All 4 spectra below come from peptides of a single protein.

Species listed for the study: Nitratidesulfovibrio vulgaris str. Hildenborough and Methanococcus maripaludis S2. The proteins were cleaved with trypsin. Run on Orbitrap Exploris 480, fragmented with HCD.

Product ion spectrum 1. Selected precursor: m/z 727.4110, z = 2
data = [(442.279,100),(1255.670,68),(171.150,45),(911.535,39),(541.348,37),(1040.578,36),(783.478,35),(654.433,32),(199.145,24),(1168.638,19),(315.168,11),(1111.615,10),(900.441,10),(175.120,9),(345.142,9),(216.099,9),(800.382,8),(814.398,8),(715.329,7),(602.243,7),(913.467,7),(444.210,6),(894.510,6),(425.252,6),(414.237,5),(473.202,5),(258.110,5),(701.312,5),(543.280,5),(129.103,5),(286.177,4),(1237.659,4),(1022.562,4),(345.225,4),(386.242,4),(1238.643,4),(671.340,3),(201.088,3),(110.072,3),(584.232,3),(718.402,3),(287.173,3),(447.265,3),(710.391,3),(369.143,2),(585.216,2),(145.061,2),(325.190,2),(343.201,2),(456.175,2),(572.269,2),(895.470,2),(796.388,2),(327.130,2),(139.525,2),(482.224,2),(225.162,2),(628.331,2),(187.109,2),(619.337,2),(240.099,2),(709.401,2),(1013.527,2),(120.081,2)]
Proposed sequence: VVSGAEQEIVPGIR
Certainty: 99%
Peak annotations:
y4 442.279
y12 1255.670
a2 171.150
y8 911.535
y5 541.348
y9 1040.578
y7 783.478
y6 654.433
b2 199.145
y11 1168.638
int VSGA 315.168
y10 1111.615
y1 175.120
int SGAE 345.142
int SGA 216.099
b8 800.382
b9 913.467
y8-NH3 894.510
y4-NH3 425.252
b5 414.237
int EQ 258.110
b6 543.280
b3 286.177
y12-H2O 1237.659
y9-H2O 1022.562
y3 345.225
a5 386.242
y12-NH3 1238.643
b7 671.340
int AE 201.088
p-H2O++ 718.402
y8-H2O++ 447.265
int SG 145.061
b4-H2O 325.190
b4 343.201
int VS 187.109
y12-H2O++ 619.337
int EQ-H2O 240.099

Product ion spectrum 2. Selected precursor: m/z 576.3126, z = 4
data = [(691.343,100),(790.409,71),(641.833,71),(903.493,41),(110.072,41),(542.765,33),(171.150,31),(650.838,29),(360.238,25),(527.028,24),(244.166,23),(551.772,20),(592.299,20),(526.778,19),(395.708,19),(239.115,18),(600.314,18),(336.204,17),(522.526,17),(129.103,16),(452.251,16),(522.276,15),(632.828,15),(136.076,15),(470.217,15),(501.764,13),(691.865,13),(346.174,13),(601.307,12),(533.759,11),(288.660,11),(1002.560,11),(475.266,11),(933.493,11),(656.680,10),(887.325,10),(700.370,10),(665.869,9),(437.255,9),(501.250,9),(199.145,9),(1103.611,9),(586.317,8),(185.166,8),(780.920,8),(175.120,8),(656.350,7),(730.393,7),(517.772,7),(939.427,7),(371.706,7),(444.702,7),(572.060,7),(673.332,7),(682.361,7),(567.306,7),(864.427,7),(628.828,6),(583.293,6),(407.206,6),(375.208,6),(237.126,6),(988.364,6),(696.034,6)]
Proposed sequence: VVHTPAHTEGGLTVLVDTDKGR
Certainty: 99%
Peak annotations:
y6 691.343
y7 790.409
b13-H2O++ 641.833
y8 903.493
imm H 110.072
a2 171.150
b13++ 650.838
y3 360.238
y20++++ 13C 527.028
y20++++ 526.778
y7++ 395.708
int HT 239.115
b12++ 600.314
b3 336.204
y8++ 452.251
y6++ 346.174
y5++ 288.660
y9 1002.560
y4 475.266
y18++ 933.493
y19+++ 13C 656.680
b14++ 700.370
y13++ 665.869
b4 437.255
b2 199.145
y10 1103.611
y15++ 780.920
y1 175.120
y19+++ 656.350
y14++ 730.393
b7++ 371.706
p-NH3++++ 572.060
y6-H2O 673.332
int HTPA 407.206

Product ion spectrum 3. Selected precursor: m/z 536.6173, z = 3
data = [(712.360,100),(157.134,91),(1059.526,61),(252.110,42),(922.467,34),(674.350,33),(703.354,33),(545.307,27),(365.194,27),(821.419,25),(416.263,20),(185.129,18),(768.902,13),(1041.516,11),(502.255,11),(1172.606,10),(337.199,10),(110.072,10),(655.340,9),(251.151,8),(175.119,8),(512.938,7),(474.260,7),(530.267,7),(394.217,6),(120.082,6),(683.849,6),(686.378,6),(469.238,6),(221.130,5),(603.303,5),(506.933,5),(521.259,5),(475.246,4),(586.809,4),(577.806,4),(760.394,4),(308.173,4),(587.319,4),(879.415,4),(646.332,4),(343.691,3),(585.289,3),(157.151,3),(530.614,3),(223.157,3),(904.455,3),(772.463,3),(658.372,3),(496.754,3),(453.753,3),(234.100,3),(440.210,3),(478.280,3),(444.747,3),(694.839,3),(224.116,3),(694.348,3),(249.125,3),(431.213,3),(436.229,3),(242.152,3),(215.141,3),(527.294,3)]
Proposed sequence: ALGGHIHTFEEGLAR
Certainty: 99%
Peak annotations:
y13++ 712.360
a2 157.134
y9 1059.526
int GGH 252.110
y8 922.467
y6 674.350
y13-H2O++ 703.354
y5 545.307
int LGGH 365.194
y7 821.419
y4 416.263
b2 185.129
y14++ 768.902
y9-H2O 1041.516
y10 1172.606
imm H 110.072
y11++ 655.340
int HI 251.151
y1 175.119
y14+++ 512.938
y9++ 530.267
b8++ 394.217
imm F 120.082
y12++ 683.849
b7 686.378
int TF-CO 221.130
y9-H2O++ 521.259
y13+++ 475.246
y10++ 586.809
y10-H2O++ 577.806
y14-NH3++ 760.394
int GHI 308.173
y11-H2O++ 646.332
b7++ 343.691
p-H2O+++ 530.614
int HI-CO 223.157
y8-H2O 904.455
int TF 249.125
b5 436.229
b3 242.152
y5-H2O 527.294

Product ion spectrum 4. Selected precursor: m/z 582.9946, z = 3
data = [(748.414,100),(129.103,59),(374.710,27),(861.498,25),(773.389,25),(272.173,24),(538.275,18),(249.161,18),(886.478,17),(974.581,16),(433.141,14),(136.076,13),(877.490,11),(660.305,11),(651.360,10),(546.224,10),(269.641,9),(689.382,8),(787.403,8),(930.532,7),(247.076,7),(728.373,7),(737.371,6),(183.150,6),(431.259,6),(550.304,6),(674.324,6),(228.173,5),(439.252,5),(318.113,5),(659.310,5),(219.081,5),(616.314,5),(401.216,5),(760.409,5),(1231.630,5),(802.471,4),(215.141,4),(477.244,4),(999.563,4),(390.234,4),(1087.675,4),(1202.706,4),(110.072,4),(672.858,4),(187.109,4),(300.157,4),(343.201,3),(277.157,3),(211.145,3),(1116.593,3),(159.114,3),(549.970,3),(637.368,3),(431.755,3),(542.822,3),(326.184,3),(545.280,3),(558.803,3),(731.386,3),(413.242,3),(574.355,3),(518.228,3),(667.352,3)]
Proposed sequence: VKDMADIILPLHEPR
Certainty: 99%
Peak annotations:
y6 748.414
y6++ 374.710
y7 861.498
b7 773.389
y2 272.173
y4 538.275
b8 886.478
y8 974.581
int DMAD 433.141
b6 660.305
y5 651.360
y4++ 269.641
int DM 247.076
y14+++ 13C 550.304
b2 228.173
int DMA 318.113
int DM-CO 219.081
y3 401.216
y13++ 760.409
int PLHE 477.244
b9 999.563
y9 1087.675
y10 1202.706
imm H 110.072
int ADI 300.157
b3 343.201
b2-NH3 211.145
y14+++ 549.970
y11++ 637.368
y5++ 326.184
b5 545.280
y6-NH3 731.386
int ADII 413.242
Likely also present: YIELDGEGAIDAIKDK, charge 3, m/z 583.97; its peaks: b2 277.157, y3 390.234, y5 574.355, y6 689.382, y7 802.471, y9 930.532, y11 1116.593, y12 1231.630

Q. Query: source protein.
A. Metallo-beta-lactamase family protein (DVU_2310, Q729P0, Nitratidesulfovibrio vulgaris).

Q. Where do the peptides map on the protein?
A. ALGGHIHTFEEGLAR (64-78), VVSGAEQEIVPGIR (146-159), VVHTPAHTEGGLTVLVDTDKGR (160-181), VKDMADIILPLHEPR (226-240).

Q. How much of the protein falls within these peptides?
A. They cover 27% of the protein, 66 of its 248 residues.